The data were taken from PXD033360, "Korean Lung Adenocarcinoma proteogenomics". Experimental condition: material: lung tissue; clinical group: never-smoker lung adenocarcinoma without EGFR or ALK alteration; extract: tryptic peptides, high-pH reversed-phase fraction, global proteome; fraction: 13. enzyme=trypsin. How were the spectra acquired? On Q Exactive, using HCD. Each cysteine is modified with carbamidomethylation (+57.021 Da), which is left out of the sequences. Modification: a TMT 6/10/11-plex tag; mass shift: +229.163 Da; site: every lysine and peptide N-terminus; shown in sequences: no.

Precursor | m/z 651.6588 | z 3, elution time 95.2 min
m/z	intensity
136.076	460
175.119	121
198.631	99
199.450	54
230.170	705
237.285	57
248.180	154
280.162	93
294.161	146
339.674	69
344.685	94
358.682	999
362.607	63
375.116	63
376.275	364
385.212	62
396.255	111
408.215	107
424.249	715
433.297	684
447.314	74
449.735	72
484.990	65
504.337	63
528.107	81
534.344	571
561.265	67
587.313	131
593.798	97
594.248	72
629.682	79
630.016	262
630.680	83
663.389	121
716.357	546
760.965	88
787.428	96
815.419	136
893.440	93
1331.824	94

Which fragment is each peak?
136.076 [immonium Y], 230.170 [whole tag], 294.161 [b3++], 358.682 [b4++], 375.116 [internal GSDD], 376.275 [y1], 396.255 [a2], 408.215 [b5++], 424.249 [b2], 433.297 [y2], 449.735 [b6-H2O++], 534.344 [y3], 561.265 [y9-NH3++], 587.313 [b3], 663.389 [y4], 716.357 [b4], 787.428 [a5], 815.419 [b5], 893.440 [y6]

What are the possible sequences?
GHYEVTGSDDETGK, 0.99